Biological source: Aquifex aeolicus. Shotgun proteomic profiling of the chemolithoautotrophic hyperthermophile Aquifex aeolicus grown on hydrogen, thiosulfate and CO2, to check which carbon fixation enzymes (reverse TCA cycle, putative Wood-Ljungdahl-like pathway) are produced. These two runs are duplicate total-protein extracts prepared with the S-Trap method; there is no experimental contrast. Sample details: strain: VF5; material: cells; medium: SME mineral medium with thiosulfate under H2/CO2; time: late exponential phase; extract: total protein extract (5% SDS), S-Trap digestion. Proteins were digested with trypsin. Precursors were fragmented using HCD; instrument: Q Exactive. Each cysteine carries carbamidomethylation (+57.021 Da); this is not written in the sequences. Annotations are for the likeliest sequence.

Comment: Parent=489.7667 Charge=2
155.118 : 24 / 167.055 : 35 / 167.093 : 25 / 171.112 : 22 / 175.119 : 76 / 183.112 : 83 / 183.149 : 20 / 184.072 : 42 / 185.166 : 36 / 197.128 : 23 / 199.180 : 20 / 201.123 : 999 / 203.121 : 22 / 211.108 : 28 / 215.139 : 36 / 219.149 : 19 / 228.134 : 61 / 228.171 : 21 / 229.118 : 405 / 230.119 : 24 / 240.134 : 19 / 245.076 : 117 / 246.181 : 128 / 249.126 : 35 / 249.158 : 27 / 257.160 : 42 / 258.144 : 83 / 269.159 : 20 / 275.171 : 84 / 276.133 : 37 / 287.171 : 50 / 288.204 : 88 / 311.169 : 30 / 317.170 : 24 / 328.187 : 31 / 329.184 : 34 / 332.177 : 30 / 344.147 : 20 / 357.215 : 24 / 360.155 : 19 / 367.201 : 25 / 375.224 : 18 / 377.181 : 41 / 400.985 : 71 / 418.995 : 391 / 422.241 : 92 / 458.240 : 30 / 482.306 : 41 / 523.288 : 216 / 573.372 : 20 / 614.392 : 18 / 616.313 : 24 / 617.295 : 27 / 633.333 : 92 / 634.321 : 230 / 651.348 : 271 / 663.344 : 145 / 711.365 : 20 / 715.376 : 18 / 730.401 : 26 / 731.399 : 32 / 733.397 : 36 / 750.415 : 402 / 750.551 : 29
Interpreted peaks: a2 201.123 | b2-H2O 211.108 | internal-VQ 228.134 | b2 229.118 | internal-TF 249.126 | y2-H2O 257.160 | y2-NH3 258.144 | y2 275.171 | internal-FQ 276.133 | internal-VQT-H2O 311.169 | y5-H2O++ 317.170 | b3 328.187 | internal-VQT 329.184 | y6-NH3++ 367.201 | internal-QTF 377.181 | y3 422.241 | y4 523.288 | y5-H2O 633.333 | y5-NH3 634.321 | y5 651.348 | y6 750.415
ID: DLVQTFQK (very high)
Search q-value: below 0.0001
Protein: Cytochrome oxidase d subunit I (cydA, O67370)
Protein's organism: Aquifex aeolicus
Precursor neutral mass: 977.519 Da